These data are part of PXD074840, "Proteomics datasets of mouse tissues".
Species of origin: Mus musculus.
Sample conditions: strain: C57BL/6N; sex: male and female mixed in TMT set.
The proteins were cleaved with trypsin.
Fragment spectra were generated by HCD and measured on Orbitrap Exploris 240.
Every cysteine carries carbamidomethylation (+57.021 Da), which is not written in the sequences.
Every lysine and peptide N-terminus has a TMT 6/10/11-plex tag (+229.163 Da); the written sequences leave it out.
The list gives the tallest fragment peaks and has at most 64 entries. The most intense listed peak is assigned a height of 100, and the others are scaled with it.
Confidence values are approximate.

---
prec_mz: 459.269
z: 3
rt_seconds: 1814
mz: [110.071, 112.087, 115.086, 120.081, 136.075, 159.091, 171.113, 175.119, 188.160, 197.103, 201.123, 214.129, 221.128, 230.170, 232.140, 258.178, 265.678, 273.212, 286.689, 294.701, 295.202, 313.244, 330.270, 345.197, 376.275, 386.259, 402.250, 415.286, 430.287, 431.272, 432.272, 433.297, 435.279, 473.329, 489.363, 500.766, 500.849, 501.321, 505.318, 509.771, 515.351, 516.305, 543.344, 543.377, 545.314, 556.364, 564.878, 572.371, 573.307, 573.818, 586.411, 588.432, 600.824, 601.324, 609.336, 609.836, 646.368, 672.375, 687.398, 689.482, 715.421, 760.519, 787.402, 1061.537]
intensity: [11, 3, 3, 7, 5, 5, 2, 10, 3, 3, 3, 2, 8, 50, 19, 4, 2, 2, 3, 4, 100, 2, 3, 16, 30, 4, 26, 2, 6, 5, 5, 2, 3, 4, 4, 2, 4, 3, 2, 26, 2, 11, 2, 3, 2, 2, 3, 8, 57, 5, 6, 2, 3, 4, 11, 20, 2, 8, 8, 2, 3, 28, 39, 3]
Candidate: DLDVDGRK
Reliability: strong, 95%
Also possible: none found
PTMs: only the fixed ones
Theoretical neutral mass: 1374.7873 Da
Explained intensity: 59%
Bonds covered: 5 of 7
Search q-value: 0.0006
Observed mass: 1374.785 Da
Residues whose order the peaks leave open: L2-D3, G6-R7
Assigned peaks: 376.28 = y1 | 295.20 = y3++ | 402.25 = y5++ | 516.31 = y7++ | 345.20 = b1 | 573.31 = b3 | 672.38 = b4 | 787.40 = b5 | 500.77 = b7++ | 515.35 = y2-NH3 | 258.18 = y2-NH3++ | 572.37 = y3-NH3 | 286.69 = y3-NH3++ | 687.40 = y4-NH3 | 430.29 = a2 | 545.31 = a3 | 214.13 = internal-GR | 112.09 = Imm-R-NH3 | 230.17 = tag ion